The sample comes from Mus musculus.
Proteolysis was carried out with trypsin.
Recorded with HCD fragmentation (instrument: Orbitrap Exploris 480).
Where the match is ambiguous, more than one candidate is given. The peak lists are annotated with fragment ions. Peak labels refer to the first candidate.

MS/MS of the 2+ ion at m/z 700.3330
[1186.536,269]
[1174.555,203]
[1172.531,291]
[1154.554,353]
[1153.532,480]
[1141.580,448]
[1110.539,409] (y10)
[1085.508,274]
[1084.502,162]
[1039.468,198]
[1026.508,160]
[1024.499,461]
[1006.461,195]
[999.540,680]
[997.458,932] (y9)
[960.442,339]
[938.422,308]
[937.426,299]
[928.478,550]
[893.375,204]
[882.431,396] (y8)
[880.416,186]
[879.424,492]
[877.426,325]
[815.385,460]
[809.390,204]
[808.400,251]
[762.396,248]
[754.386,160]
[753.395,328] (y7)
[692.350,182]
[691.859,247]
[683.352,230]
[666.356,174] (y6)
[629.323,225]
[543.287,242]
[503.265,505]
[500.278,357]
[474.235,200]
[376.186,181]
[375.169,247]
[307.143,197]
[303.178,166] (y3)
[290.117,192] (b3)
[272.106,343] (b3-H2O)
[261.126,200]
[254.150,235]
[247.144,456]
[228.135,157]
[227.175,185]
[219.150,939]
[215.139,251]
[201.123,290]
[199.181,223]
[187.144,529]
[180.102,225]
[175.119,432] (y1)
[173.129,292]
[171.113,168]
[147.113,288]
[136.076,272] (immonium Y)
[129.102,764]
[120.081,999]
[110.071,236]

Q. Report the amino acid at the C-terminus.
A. R, arginine.

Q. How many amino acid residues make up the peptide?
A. 13 amino acid residues.

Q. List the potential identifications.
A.
1. ASMLDESSLYGAR	99%

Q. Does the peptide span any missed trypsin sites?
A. Count: 0.

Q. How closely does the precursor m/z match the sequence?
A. Theoretical m/z 700.3297; mass error +4.7 ppm.

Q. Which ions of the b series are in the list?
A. b3.